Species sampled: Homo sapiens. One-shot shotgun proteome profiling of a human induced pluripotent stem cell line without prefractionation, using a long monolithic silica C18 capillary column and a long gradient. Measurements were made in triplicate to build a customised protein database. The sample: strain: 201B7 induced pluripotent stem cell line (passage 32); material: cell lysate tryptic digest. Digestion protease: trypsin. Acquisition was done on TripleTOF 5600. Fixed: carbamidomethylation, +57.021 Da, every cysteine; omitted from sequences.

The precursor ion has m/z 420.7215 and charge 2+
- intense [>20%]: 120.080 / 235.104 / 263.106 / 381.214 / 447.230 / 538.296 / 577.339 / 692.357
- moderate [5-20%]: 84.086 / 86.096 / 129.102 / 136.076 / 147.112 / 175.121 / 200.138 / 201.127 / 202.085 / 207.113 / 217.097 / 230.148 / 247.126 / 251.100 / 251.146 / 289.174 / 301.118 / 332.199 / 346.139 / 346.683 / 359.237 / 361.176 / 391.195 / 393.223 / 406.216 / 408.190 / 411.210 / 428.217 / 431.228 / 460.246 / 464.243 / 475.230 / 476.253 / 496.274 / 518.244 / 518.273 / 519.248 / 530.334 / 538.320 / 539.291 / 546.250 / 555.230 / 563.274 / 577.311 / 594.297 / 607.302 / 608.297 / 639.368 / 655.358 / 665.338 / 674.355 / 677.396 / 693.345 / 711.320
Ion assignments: y1 +K 147.112, y3 +FS 381.214, b2 +KT 230.148, b4 +ET 460.246, b5 +F 607.302, y1-H2O 129.102, y4-H2O 464.243, imm(F) 120.080
Proposed peptides:
#1 KTETFSK (prob. 85%)
Precursor error: -12.4 ppm; Share of listed intensity explained: 19%; Bonds covered: 4 of 6; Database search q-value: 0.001